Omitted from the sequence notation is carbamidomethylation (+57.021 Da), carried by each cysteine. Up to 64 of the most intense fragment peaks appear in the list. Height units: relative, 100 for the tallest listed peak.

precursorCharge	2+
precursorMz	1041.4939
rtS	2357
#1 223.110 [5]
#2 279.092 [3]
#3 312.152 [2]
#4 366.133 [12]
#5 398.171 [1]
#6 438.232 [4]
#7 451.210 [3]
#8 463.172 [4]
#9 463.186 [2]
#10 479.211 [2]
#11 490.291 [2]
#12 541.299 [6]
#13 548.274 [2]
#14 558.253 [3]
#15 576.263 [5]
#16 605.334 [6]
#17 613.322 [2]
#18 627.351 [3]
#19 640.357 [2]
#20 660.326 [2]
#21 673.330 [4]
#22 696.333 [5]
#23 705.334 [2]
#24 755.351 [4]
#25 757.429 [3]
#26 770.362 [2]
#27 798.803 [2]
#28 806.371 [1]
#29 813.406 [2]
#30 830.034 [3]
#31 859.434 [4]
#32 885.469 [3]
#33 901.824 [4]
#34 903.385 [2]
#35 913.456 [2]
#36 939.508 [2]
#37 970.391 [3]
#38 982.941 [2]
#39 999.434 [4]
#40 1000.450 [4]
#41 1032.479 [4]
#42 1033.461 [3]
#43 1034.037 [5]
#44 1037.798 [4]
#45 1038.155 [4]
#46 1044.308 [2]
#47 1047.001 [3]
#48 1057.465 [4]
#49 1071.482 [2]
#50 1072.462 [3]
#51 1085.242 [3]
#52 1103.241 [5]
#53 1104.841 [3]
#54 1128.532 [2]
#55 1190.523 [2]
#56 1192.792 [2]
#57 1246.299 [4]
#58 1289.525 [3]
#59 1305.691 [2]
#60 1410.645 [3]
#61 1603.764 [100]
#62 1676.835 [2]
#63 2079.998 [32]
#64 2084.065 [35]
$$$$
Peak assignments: y15+ at 1603.764; b3+ at 366.133; a2+ at 223.110; y13-H2O++ at 696.333; b5+ at 576.263; y9+ at 999.434; precursor-H2O++ at 1032.479; b6+ at 673.330; b5-H2O+ at 558.253; a5+ at 548.274; b4+ at 479.211; y13++ at 705.334; b7+ at 770.362
Leading candidate: SYDIPPPELAPGGEYDFSK
How sure: very likely
PTMs: none
Theoretical neutral mass: 2080.9630 Da
Mass error: +4.9 ppm
Share of listed intensity explained: 41%
Bonds covered: 6 of 18
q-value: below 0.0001
Taxon: Caulobacter vibrioides
Order not fixed by the main ion series: S1-D3, E8-A10, P11-K19

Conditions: Organism(s): Caulobacter vibrioides NA1000. Conditions of this sample: strain: NA1000; material: whole cells. The sample was digested using trypsin. Acquisition instrument: timsTOF Pro.